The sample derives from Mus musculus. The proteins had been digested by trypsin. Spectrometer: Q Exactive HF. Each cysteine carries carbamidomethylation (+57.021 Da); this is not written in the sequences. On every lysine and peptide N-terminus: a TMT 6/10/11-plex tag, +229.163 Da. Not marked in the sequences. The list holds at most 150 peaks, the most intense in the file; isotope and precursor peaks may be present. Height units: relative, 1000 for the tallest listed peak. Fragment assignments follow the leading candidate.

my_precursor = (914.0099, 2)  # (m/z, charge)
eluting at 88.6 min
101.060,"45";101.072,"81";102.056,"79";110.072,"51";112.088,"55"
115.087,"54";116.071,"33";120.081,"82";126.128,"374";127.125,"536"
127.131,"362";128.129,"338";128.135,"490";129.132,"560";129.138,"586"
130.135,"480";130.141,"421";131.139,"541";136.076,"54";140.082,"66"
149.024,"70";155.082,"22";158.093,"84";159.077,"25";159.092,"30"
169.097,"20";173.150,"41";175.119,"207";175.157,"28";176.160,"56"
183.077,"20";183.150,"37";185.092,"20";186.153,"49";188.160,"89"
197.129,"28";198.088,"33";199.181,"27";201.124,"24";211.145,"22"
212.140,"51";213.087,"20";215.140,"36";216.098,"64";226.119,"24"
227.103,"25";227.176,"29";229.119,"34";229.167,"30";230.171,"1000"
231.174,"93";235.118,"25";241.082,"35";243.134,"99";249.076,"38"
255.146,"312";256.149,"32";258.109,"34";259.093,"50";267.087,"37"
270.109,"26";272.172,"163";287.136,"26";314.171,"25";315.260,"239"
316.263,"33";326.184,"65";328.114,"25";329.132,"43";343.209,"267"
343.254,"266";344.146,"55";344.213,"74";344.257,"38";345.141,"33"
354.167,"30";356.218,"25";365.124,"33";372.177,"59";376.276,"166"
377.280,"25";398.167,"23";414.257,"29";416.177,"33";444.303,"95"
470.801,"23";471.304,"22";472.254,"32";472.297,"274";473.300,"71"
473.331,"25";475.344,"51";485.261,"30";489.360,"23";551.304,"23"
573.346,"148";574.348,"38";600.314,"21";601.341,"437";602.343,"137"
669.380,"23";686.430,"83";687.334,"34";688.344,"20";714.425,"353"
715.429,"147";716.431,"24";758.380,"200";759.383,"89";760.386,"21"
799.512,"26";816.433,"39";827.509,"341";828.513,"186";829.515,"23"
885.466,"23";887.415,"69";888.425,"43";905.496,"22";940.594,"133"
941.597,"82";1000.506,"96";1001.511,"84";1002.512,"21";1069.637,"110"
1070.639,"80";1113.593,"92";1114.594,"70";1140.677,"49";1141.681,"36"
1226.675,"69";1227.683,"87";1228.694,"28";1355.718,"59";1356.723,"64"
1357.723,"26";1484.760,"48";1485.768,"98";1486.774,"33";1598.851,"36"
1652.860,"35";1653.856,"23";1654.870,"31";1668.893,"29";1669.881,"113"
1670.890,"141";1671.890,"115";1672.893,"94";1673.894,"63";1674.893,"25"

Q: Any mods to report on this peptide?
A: No, none.

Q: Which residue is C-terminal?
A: Arginine (R).

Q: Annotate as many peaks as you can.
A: 101.07 is immonium Q; 102.06 is immonium E; 112.09 is immonium R-NH3; 126.13 is tag reporter; 127.13 is tag reporter; 127.13 is tag reporter; 128.13 is tag reporter; 128.14 is tag reporter; 129.13 is tag reporter; 129.14 is tag reporter; 130.14 is tag reporter; 130.14 is tag reporter; 131.14 is tag reporter; 158.09 is y1-NH3; 159.08 is internal AS; 169.10 is internal AP; 175.12 is y1; 198.09 is internal SQ-H2O; 199.18 is internal LL-CO; 215.14 is internal EL-CO; 216.10 is internal SQ; 227.18 is internal LL; 230.17 is cleaved tag; 231.17 is cleaved tag M+1; 241.08 is internal EE-H2O; 243.13 is internal EL; 255.15 is y2-NH3; 256.15 is y2-NH3 M+1; 258.11 is internal QE; 259.09 is internal EE; 272.17 is y2; 287.14 is internal ASQ; 314.17 is internal LEA; 315.26 is a1; 316.26 is a1 M+1; 326.18 is y3-NH3; 343.21 is y3; 343.25 is b1; 344.21 is y3 M+1; 344.26 is b1 M+1; 345.14 is internal SQE; 354.17 is internal EEL-H2O; 356.22 is internal ELL; 372.18 is internal EEL; 416.18 is internal EASQ; 444.30 is a2; 472.25 is y4; 472.30 is b2; 473.30 is b2 M+1; 485.26 is internal EELL; 573.35 is a3; 574.35 is a3 M+1; 600.31 is y5; 601.34 is b3; 602.34 is b3 M+1; 686.43 is a4; 714.43 is b4; 715.43 is b4 M+1; 716.43 is b4 M+2; 758.38 is y7; 759.38 is y7 M+1; 760.39 is y7 M+2; 799.51 is a5; 827.51 is b5; 828.51 is b5 M+1; 829.52 is b5 M+2; 887.42 is y8; 888.43 is y8 M+1; 905.50 is parent-NH3++; 940.59 is b6; 941.60 is b6 M+1; 1000.51 is y9; 1001.51 is y9 M+1; 1002.51 is y9 M+2; 1069.64 is b7; 1070.64 is b7 M+1; 1113.59 is y10; 1114.59 is y10 M+1; 1140.68 is b8; 1141.68 is b8 M+1; 1226.68 is y11; 1227.68 is y11 M+1; 1228.69 is y11 M+2; 1355.72 is y12; 1356.72 is y12 M+1; 1357.72 is y12 M+2; 1484.76 is y13

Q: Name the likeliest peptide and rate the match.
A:
* LEELLLEASQEAPR - 99%

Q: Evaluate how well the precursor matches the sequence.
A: Theory gives m/z 914.0067; the error is then +3.5 ppm.

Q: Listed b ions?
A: b1, b2, b3, b4, b5, b6, b7 and b8.

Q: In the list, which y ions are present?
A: y1, y2, y3, y4, y5, y7, y8, y9, y10, y11, y12 and y13.

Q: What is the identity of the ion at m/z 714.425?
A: For m/z 714.425, the assignment is b4: the first 4 residues (LEEL), charge 1+.